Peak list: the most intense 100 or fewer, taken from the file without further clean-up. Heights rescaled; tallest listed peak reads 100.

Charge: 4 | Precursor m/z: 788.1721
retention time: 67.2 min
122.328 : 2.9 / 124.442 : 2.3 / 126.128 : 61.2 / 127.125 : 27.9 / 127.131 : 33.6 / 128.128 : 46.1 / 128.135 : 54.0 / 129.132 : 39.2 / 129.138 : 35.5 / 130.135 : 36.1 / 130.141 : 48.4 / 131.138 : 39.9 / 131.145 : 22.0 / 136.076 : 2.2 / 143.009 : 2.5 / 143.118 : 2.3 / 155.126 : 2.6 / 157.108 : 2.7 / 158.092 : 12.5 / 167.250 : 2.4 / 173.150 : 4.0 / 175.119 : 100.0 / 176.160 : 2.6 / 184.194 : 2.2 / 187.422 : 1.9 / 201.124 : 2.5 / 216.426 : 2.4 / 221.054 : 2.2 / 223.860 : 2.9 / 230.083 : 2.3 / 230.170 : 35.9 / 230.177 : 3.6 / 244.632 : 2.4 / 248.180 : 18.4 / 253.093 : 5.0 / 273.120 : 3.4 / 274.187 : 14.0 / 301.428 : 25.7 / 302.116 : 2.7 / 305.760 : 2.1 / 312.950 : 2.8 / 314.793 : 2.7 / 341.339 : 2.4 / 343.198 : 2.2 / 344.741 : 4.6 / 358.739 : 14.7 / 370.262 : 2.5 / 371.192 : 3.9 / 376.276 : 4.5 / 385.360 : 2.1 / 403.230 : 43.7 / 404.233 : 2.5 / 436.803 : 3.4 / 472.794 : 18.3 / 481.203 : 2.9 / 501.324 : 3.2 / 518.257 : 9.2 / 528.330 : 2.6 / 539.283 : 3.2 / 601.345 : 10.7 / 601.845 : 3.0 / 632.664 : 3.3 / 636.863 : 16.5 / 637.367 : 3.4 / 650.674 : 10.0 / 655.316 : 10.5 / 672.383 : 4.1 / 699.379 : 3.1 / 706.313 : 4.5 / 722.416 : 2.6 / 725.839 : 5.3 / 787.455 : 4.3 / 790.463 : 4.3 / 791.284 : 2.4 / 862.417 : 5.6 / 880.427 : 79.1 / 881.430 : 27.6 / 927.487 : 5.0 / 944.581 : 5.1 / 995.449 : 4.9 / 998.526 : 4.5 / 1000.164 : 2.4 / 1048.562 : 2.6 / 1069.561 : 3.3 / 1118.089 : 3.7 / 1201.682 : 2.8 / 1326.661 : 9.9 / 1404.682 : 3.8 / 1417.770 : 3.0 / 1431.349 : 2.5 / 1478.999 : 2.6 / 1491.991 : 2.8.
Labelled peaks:
175.119 → y1
403.230 → y3
518.257 → y4
655.316 → y5
880.427 → y7
995.449 → y8
358.739 → b2^2
944.581 → b4
472.794 → b4^2
1201.682 → b6
601.345 → b6^2
636.863 → b7^2
672.383 → b8^2
157.108 → y1-H2O
158.092 → y1-NH3
273.120 → y2-NH3
862.417 → y7-H2O
253.093 → internal HD
371.192 → internal EAAV
481.203 → internal HDLD
706.313 → internal PQHDLD
230.170 → whole tag
126.128 → reporter ion
127.125 → reporter ion
127.131 → reporter ion
128.128 → reporter ion
128.135 → reporter ion
129.132 → reporter ion
129.138 → reporter ion
130.135 → reporter ion
130.141 → reporter ion
131.138 → reporter ion
131.145 → reporter ion
404.233 → y3+i
601.845 → b6^2+i
637.367 → b7^2+i
881.430 → y7+i
Proposed peptide: [+229.1629]-K[+229.1629]EIDQEAAVEVSQLRDPQHDLDR
Confidence in the match: 99%
Also possible: -
Modified residues: a TMT 6/10/11-plex tag on the N-terminus and a TMT 6/10/11-plex tag on K1 | Calculated mass: 3148.6518 Da | Precursor mass error: +2.4 ppm | Intensity explained: 79% | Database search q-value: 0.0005 | Taxon: Mus musculus

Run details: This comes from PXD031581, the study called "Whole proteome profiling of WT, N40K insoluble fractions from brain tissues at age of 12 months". Origin (species): Mus musculus. Recorded for this sample: run type: fraction series; material: hippocampus; time: 12 months of age; extract: RIPA-insoluble fraction (8 M urea, 2% SDS); tmt mix: wild type and N40K transgenic; fraction: 29. Digest: trypsin. Acquisition details: instrument Q Exactive HF, fragmentation HCD.